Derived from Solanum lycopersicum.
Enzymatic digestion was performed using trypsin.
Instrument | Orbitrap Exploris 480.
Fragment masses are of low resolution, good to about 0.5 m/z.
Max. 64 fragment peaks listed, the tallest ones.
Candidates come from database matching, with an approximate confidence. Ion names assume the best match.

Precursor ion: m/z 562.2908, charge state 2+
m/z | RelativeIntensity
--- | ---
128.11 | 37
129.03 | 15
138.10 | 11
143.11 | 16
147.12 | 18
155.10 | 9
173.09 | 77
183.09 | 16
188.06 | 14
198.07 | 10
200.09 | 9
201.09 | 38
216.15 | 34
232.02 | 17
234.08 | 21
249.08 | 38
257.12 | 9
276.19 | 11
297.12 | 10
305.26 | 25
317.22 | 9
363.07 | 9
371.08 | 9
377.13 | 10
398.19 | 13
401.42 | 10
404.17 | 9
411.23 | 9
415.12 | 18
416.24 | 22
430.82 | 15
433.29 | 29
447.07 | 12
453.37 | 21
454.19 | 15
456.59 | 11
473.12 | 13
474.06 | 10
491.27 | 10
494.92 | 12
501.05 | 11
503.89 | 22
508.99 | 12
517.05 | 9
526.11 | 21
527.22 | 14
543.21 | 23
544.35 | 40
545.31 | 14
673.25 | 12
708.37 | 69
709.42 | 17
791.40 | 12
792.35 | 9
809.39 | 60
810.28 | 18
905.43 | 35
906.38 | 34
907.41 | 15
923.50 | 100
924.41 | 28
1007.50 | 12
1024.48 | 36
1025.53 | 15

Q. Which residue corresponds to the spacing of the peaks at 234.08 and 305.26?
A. With a residue mass of 71.04, alanine (A) matches the gap of 71.18.

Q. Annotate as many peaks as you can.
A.
923.50 y8
173.09 a2
708.37 y6
809.39 y7
201.09 b2
1024.48 y9
216.15 y2-H2O
433.29 y4
924.41 y8 iso1
305.26 y3
416.24 b4
234.08 y2
810.28 y7 iso1
147.12 y1
709.42 y6 iso1
183.09 b2-H2O
1025.53 y9 iso1
398.19 b4-H2O
1007.50 y9-NH3
791.40 y7-H2O or a7
673.25 b6-H2O
297.12 b3-H2O

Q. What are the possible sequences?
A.
  VTNTFQQASK, probability 99%

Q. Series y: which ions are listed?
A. y1, y2, y3, y4, y6, y7, y8 and y9.